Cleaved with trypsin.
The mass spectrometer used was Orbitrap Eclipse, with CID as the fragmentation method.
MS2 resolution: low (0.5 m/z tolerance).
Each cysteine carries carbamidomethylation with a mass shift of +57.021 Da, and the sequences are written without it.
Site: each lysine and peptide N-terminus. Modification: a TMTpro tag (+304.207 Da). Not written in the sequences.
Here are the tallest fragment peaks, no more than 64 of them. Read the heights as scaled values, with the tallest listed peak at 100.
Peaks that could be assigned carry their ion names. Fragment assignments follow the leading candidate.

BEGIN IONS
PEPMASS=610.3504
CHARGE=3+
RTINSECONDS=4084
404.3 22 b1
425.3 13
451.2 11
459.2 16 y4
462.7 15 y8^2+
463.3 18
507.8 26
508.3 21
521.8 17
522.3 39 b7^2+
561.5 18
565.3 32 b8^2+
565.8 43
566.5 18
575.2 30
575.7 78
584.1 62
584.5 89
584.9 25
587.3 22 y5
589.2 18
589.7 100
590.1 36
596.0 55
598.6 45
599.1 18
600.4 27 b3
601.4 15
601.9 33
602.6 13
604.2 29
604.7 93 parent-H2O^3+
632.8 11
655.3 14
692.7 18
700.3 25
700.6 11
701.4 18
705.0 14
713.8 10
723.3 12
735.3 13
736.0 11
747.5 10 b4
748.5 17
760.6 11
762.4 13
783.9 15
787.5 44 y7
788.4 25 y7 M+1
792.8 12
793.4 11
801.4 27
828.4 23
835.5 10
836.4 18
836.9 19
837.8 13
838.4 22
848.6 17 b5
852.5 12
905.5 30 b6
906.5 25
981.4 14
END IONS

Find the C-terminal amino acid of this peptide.
Arginine (R)

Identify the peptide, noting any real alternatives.
VPVFTGHSLQVNAR (confidence 99%)

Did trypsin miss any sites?
None were missed.